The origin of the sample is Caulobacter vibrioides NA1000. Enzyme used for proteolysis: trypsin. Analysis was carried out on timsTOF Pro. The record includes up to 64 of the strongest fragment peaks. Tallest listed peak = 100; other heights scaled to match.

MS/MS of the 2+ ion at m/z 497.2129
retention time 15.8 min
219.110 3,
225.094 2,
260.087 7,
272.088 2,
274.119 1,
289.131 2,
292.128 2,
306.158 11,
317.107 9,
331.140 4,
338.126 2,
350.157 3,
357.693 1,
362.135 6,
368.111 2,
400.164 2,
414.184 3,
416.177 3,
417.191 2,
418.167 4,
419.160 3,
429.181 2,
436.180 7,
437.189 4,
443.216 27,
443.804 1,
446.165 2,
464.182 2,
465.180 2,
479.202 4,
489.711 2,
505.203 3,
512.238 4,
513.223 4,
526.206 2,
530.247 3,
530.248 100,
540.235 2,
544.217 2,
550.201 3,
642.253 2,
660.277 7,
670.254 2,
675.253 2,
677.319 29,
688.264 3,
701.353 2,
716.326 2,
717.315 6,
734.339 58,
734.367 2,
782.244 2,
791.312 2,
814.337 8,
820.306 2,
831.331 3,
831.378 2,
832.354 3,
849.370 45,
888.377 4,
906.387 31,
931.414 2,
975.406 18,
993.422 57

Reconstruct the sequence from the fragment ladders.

Neutral precursor mass: 992.411 Da, from m/z 497.2129 at charge 2+.

Starting from water plus a proton (19.018), the y series reads from the C-terminus:
y2 306.158: +287.140 = maybe M + R, or T + W; order not shown
y3 443.216: +137.058 = H
y4 530.248: +87.032 = S
y5 677.319: +147.071 = F
y6 734.339: +57.020 = G
y7 849.370: +115.031 = D
y8 906.387: +57.017 = G
Step from the final y ion to the whole peptide (MH+): 87.03 = S

b series, N-terminal residue first, counted from a proton (1.007):
b? 260.087: +259.080 = maybe C(+57.02) + V, or M + Q; order not shown
b? 317.107: +57.020 = G
b? 464.182: +147.075 = F
b? 688.264: +224.082 = maybe H + S; order not shown
(MH+ - H2O) less the final b ion: 287.14 = maybe M + R, or T + W; order not shown

So far the sequence reads SGDGFSH<287.140>, with masses in place of the unread parts.

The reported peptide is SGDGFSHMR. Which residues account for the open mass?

Gap 287.140 -> MR (287.142)
Peptide mass: 992.413 Da (calculated).

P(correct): 99%
Fragment assignments: 260.087: b3 | 274.119: internal GFS-H2O | 289.131: y2-NH3 | 292.128: internal GFS | 306.158: y2 | 317.107: b4 | 416.177: y7-H2O^2 | 436.180: a5 | 443.216: y3 | 446.165: b5-H2O | 464.182: b5 | 512.238: y4-H2O | 513.223: y4-NH3 | 530.248: y4 | 660.277: a7 | 670.254: b7-H2O | 677.319: y5 | 688.264: b7 | 716.326: y6-H2O | 717.315: y6-NH3 | 734.339: y6 | 849.370: y7 | 888.377: y8-H2O | 906.387: y8 | 993.422: p